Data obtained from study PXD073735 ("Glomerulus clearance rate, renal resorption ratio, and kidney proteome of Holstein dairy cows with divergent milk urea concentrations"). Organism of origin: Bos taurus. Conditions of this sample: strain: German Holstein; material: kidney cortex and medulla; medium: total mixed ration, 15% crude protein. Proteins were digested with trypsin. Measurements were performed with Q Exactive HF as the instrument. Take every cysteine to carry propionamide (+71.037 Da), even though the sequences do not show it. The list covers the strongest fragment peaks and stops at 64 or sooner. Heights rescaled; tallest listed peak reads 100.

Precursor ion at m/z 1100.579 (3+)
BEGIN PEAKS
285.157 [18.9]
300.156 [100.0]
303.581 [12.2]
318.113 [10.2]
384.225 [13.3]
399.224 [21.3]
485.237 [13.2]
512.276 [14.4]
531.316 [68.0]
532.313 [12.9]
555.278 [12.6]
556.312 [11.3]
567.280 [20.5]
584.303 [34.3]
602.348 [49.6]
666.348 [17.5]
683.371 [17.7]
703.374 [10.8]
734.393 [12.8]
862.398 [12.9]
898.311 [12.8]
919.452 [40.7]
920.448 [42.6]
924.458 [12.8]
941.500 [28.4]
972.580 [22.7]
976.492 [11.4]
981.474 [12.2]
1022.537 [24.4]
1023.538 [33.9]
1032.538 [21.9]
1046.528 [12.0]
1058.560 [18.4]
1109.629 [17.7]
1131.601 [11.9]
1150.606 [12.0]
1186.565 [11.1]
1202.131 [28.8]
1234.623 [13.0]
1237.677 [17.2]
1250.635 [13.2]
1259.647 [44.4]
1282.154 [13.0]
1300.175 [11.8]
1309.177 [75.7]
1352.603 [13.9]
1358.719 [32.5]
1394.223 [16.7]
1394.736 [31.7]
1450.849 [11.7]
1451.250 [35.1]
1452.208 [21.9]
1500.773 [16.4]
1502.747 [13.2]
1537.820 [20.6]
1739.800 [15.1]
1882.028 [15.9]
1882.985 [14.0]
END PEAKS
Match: DALVNAVVDSLSAYGSTVSNVQHSGLIAPSSLK
ID confidence: 90%
Not ruled out: -
Formula: C143H235N39O50
Intensity explained: 63%
Bond coverage: 15 of 32
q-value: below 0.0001
Organism: Bos taurus
Neutral mass: 3298.715 Da
Order not fixed by the main ion series: D1-L3, S10-S12, A13-Y14, G15-V18, S19-V21, S24-I27, P29-K33
Assignments:
285.157  int. VNA
300.156  b3
384.225  int. VNAV
399.224  b4
531.316  y5
556.312  a6
567.280  b6-NH3
584.303  b6
602.348  y6
666.348  b7-NH3
683.371  b7
941.500  y19²⁺
972.580  y10
1058.560  y21²⁺
1109.629  y11
1202.131  y24²⁺
1237.677  y12
1250.635  y25-H2O²⁺
1259.647  y25²⁺
1300.175  y26-H2O²⁺
1309.177  y26²⁺
1358.719  y27²⁺
1394.223  y28²⁺
1394.736  y28²⁺+i
1451.250  y29²⁺
1500.773  y30²⁺
1537.820  y15
1882.028  y19